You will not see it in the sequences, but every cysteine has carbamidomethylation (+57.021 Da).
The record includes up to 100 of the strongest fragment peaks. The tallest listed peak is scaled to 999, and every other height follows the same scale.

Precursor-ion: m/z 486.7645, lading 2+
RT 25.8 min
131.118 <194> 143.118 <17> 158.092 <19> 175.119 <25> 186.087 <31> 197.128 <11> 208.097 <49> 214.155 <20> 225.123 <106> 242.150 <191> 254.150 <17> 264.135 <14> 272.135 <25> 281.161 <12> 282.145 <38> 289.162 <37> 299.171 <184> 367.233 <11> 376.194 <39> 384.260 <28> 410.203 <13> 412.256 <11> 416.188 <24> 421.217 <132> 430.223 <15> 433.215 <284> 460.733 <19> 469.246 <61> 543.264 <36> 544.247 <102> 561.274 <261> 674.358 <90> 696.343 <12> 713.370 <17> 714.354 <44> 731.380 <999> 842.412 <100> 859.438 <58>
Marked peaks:
mz,ion
175.119,y1 +R
289.162,y3 +GG
376.194,y4 +S
433.215,y5 +G
561.274,y6 +Q
674.358,y7 +L
731.380,y8 +G
859.438,y9 +Q
430.223,y9²⁺
242.150,b2 +LQ
299.171,b3 +G
412.256,b4 +L
158.092,y1-NH3
272.135,y3-NH3
416.188,y5-NH3
543.264,y6-H2O
544.247,y6-NH3
713.370,y8-H2O
714.354,y8-NH3
842.412,y9-NH3
421.217,y9-H2O²⁺
225.123,b2-NH3
281.161,b3-H2O
282.145,b3-NH3
214.155,a2
384.260,a4
186.087,internal-QG
Suggested sequence: LQGLQGSGGR (secure, 99%)
Modifications: none
Molecular formula: C39H69N15O14
Calculated mass: 971.5148 Da
Matched intensity: 88%
Bonds covered: 8 of 9
Protein's organism: Homo sapiens
Neutral mass: 971.514 Da

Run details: The enzyme used for digestion was trypsin. Spectra were acquired on Orbitrap Fusion.